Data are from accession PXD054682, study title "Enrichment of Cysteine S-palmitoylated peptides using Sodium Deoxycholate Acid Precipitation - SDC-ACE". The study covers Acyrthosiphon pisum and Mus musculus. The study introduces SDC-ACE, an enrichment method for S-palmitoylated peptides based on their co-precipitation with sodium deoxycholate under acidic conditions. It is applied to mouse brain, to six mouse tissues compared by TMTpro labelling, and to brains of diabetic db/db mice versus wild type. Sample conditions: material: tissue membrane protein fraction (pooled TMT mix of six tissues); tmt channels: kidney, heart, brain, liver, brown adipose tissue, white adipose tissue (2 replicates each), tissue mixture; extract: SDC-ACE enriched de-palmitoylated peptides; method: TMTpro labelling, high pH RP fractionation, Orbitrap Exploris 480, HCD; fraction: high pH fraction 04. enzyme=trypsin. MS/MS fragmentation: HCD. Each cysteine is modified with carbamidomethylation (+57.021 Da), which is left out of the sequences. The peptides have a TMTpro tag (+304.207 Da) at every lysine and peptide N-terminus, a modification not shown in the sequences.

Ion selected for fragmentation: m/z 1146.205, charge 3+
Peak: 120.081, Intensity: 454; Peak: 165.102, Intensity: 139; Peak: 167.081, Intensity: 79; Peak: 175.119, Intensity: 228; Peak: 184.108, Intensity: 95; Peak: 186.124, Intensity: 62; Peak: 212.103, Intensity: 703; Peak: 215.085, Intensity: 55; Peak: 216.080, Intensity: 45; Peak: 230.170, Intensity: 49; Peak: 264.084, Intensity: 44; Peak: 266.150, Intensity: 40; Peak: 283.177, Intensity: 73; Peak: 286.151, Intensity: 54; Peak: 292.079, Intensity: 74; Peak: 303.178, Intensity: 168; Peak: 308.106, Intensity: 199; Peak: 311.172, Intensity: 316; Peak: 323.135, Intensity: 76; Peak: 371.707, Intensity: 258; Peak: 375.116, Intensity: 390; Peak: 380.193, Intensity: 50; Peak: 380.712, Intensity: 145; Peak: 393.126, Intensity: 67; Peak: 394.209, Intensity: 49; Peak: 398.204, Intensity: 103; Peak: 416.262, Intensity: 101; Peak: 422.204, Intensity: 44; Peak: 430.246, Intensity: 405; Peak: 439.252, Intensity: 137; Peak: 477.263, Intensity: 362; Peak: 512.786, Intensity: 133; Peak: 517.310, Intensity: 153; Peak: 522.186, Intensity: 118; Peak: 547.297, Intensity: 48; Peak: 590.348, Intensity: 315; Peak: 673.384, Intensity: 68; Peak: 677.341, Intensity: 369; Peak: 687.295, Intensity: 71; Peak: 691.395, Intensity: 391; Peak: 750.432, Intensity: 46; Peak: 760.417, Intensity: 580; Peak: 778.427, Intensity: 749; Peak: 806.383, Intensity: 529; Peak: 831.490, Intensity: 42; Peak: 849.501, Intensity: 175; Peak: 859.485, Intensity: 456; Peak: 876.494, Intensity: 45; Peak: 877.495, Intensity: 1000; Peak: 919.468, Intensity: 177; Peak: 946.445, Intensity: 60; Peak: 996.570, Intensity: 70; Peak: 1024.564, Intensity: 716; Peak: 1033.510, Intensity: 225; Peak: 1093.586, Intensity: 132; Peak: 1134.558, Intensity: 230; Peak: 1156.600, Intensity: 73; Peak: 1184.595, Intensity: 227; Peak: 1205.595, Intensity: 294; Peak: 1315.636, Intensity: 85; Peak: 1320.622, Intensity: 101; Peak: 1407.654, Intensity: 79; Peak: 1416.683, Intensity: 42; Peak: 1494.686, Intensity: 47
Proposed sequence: GDITSVFCMTEPNVSSSDATNIECTIQR
Reliability: confident, 99%
Modifications: only the fixed ones | Theoretical neutral mass: 3435.5917 Da | Intensity explained: 82% | Backbone bonds with an ion: 23 of 27 | Protein: Acyl-CoA dehydrogenase family member 11 (Acad11, Q80XL6) | Order not shown by the fragments: G1-D2, P12-S15
Labelled peaks:
Peak: 120.081, Intensity: 454 F immonium; Peak: 165.102, Intensity: 139 none; Peak: 167.081, Intensity: 79 none; Peak: 175.119, Intensity: 228 y1; Peak: 184.108, Intensity: 95 int. PN-28; Peak: 186.124, Intensity: 62 none; Peak: 212.103, Intensity: 703 int. PN; Peak: 215.085, Intensity: 55 none; Peak: 216.080, Intensity: 45 none; Peak: 230.170, Intensity: 49 none; Peak: 264.084, Intensity: 44 int. CM-28; Peak: 266.150, Intensity: 40 none; Peak: 283.177, Intensity: 73 none; Peak: 286.151, Intensity: 54 y2-17; Peak: 292.079, Intensity: 74 int. CM; Peak: 303.178, Intensity: 168 y2; Peak: 308.106, Intensity: 199 int. FC; Peak: 311.172, Intensity: 316 int. PNV; Peak: 323.135, Intensity: 76 none; Peak: 371.707, Intensity: 258 none; Peak: 375.116, Intensity: 390 int. CMT-18; Peak: 380.193, Intensity: 50 none; Peak: 380.712, Intensity: 145 none; Peak: 393.126, Intensity: 67 int. CMT; Peak: 394.209, Intensity: 49 none; Peak: 398.204, Intensity: 103 int. PNVS; Peak: 416.262, Intensity: 101 y3; Peak: 422.204, Intensity: 44 none; Peak: 430.246, Intensity: 405 none; Peak: 439.252, Intensity: 137 none; Peak: 477.263, Intensity: 362 b2; Peak: 512.786, Intensity: 133 none; Peak: 517.310, Intensity: 153 y4; Peak: 522.186, Intensity: 118 none; Peak: 547.297, Intensity: 48 none; Peak: 590.348, Intensity: 315 b3; Peak: 673.384, Intensity: 68 b4-18; Peak: 677.341, Intensity: 369 y5; Peak: 687.295, Intensity: 71 none; Peak: 691.395, Intensity: 391 b4; Peak: 750.432, Intensity: 46 a5; Peak: 760.417, Intensity: 580 b5-18; Peak: 778.427, Intensity: 749 b5; Peak: 806.383, Intensity: 529 y6; Peak: 831.490, Intensity: 42 none; Peak: 849.501, Intensity: 175 a6; Peak: 859.485, Intensity: 456 b6-18; Peak: 876.494, Intensity: 45 none; Peak: 877.495, Intensity: 1000 b6; Peak: 919.468, Intensity: 177 y7; Peak: 946.445, Intensity: 60 y17(2+); Peak: 996.570, Intensity: 70 a7; Peak: 1024.564, Intensity: 716 b7; Peak: 1033.510, Intensity: 225 y8; Peak: 1093.586, Intensity: 132 none; Peak: 1134.558, Intensity: 230 y9; Peak: 1156.600, Intensity: 73 a8; Peak: 1184.595, Intensity: 227 b8; Peak: 1205.595, Intensity: 294 y10; Peak: 1315.636, Intensity: 85 b9; Peak: 1320.622, Intensity: 101 y11; Peak: 1407.654, Intensity: 79 y12; Peak: 1416.683, Intensity: 42 b10; Peak: 1494.686, Intensity: 47 y13